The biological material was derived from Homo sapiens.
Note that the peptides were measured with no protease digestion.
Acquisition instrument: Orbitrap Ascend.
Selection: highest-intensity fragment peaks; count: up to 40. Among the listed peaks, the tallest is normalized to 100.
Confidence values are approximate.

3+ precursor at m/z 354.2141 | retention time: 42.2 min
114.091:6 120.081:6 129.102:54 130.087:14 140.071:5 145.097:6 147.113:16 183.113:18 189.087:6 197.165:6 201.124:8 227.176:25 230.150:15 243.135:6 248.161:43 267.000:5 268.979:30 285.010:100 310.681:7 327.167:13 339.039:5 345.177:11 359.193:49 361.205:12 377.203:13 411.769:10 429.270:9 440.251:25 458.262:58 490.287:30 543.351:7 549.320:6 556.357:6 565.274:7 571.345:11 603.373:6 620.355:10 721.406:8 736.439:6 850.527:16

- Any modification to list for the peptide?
  None.

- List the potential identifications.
  DTKIILETK
Posterior probability: 0.99

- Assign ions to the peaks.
  m/z 147.11: y1
m/z 248.16: y2
m/z 377.20: y3
m/z 490.29: y4
m/z 603.37: y5
m/z 345.18: b3
m/z 458.26: b4
m/z 571.35: b5
m/z 129.10: y1-H2O
m/z 130.09: y1-NH3
m/z 230.15: y2-H2O
m/z 359.19: y3-H2O
m/z 327.17: b3-H2O
m/z 440.25: b4-H2O
m/z 189.09: a2
m/z 543.35: a5
m/z 227.18: II internal
m/z 243.14: LE internal

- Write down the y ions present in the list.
  y1, y2, y3, y4 and y5.

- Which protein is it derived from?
  Secreted frizzled-related protein 2 (SFRP2, Q96HF1), residues 209 to 217.

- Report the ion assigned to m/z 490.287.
  The ion y4 accounts for m/z 490.287: the last 4 residues (LETK), charge 1+.